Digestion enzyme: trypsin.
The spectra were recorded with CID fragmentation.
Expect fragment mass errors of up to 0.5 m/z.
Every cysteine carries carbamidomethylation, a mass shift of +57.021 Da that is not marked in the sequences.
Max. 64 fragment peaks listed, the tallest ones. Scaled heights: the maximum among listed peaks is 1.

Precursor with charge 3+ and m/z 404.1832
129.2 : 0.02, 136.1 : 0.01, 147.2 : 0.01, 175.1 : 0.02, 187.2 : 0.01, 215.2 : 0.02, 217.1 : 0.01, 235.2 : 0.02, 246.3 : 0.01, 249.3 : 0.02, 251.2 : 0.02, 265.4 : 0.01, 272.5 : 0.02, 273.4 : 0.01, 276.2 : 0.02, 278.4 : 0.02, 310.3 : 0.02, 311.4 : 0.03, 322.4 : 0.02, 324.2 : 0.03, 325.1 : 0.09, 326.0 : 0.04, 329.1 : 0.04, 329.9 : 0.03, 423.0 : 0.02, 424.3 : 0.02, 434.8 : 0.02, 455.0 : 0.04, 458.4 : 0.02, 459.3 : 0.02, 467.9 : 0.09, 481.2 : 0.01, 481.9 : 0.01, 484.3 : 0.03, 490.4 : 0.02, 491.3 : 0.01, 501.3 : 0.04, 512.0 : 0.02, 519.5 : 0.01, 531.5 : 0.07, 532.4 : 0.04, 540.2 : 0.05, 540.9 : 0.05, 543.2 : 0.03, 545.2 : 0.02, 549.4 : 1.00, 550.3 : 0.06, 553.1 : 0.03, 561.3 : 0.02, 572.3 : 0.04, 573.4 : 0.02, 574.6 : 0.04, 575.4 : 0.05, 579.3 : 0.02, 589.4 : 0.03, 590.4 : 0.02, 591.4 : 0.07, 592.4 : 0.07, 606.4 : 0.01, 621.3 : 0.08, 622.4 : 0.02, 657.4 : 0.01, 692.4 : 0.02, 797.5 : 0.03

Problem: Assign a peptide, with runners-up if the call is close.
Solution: IYHEDENYK [almost certain, 99%]

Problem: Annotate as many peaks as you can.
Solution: 249.3 (a2) | 424.3 (y3) | 467.9 (y7^2+) | 543.2 (b4) | 549.4 (y8^2+) | 797.5 (y6)